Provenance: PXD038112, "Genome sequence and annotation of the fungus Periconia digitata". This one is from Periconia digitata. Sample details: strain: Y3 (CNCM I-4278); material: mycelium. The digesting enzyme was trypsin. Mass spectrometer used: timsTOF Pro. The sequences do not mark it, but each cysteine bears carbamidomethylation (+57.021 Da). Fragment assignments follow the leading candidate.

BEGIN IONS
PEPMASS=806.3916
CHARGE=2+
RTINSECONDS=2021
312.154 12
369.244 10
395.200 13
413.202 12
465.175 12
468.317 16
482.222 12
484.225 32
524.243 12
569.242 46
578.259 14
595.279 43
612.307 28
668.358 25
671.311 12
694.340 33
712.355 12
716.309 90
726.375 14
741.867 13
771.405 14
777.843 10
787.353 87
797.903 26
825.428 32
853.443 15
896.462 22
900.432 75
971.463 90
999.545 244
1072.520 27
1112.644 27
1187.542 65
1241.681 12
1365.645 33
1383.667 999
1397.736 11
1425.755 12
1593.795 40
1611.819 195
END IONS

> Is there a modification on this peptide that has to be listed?
No modification to report.

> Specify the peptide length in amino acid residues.
It contains 14 residues.

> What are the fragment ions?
[(1383.667, "y(12)"), (716.309, "y(5)"), (971.463, "y(8)"), (787.353, "y(6)"), (900.432, "y(7)"), (1187.542, "y(10)"), (569.242, "y(4)"), (694.340, "b(7)-H2O"), (1365.645, "y(12)-H2O"), (825.428, "b(8)"), (1072.520, "y(9)"), (896.462, "b(9)"), (741.867, "y(13)^2+"), (312.154, "internal PVD"), (712.355, "b(7)"), (413.202, "internal PVDT")]

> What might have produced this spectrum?
EVPVDTALAFCYAR - high, 99%